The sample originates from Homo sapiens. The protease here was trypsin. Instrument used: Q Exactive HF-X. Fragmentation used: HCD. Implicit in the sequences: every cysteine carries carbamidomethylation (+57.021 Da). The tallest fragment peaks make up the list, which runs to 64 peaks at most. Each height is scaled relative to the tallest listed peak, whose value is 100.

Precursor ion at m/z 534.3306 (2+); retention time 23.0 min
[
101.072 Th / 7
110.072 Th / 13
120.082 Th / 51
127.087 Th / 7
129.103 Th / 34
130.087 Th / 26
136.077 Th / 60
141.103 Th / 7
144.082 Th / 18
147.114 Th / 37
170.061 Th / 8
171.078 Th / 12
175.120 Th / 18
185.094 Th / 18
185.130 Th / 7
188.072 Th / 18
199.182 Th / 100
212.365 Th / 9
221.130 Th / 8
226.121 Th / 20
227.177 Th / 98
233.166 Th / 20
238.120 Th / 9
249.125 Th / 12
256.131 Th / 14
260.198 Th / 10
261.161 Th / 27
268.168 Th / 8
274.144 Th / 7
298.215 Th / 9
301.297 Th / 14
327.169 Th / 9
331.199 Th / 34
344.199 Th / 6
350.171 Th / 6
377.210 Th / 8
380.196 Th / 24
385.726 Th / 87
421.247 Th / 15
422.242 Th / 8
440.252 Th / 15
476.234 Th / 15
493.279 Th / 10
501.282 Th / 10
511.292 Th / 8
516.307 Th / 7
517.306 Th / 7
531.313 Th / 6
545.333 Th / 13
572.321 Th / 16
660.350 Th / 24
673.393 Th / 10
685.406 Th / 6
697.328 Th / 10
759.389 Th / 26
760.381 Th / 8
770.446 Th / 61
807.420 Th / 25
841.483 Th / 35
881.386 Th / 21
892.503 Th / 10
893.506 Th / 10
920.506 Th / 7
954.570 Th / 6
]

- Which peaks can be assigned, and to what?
  - 147.11: y1 +K
- 331.20: y3 +PS
- 545.33: y5 +TL
- 673.39: y6 +Q
- 770.45: y7 +P
- 385.73: y7^2+
- 841.48: y8 +A
- 421.25: y8^2+
- 954.57: y9 +L
- 227.18: b2 +LL
- 298.22: b3 +A
- 129.10: y1-H2O
- 130.09: y1-NH3
- 377.21: y7-NH3^2+
- 199.18: a2
- 185.09: internal-PS
- 185.13: internal-LA
- 226.12: internal-PQ
- 327.17: internal-PQT
- 440.25: internal-PQTL
- 101.07: Q immonium

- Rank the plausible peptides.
  * LLAPQTLPSK [0.99]